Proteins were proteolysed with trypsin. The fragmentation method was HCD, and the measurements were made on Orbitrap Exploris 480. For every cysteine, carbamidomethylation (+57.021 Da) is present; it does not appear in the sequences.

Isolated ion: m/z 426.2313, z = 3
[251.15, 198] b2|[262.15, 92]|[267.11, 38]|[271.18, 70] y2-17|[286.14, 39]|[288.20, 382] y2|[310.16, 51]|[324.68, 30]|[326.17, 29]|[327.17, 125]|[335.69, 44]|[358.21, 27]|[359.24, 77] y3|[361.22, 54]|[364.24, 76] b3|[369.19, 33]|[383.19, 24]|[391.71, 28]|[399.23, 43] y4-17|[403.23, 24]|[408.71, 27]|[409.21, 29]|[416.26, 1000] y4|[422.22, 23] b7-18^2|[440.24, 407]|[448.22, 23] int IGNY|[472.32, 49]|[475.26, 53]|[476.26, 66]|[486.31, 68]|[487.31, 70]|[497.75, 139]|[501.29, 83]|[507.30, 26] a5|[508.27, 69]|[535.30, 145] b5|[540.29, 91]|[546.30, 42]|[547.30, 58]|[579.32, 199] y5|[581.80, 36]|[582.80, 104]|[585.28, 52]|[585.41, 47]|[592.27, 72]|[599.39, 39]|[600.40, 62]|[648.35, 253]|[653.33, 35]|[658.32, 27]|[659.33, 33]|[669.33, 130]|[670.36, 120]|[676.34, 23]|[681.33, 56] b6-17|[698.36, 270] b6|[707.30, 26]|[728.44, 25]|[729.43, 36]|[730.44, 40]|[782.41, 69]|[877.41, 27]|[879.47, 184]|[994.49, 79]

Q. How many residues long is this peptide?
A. Residue count: 11.

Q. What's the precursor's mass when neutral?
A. Subtract 1.00728 from the m/z and multiply the result by 3: 1275.672 Da.

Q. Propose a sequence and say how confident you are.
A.
1. LHIGNYYGALR, 99%
Further peaks fit a co-eluting peptide: KPFLLEANVSR/3 at m/z 425.25, with y2 262.15, y3 361.22, y4 475.26, b4 486.31, y5 546.30, b5 599.39, b6 728.44